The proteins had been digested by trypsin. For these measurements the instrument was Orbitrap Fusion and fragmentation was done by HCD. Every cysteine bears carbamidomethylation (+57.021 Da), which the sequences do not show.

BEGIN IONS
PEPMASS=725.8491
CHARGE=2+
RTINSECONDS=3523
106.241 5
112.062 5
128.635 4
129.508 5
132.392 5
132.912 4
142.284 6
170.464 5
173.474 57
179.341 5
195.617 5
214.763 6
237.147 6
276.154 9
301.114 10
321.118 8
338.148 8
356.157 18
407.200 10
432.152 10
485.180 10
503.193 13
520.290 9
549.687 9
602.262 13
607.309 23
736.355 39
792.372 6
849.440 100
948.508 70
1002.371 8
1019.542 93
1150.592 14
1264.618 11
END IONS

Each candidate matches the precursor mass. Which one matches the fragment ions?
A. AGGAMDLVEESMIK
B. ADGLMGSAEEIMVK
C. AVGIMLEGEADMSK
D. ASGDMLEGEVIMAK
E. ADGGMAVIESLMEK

E. Matched b and y ions per candidate: 4 for A, 1 for B, 0 for C, 0 for D and 14 for E.

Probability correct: 0.99
Fragment matches: y2 (276.154), b4 (301.114), y3 (407.200), b5 (432.152), b6-H2O (485.180), b6 (503.193), y4 (520.290), b7 (602.262), y5 (607.309), y6 (736.355), y7 (849.440), y8 (948.508), y9 (1019.542), y10 (1150.592), y12 (1264.618)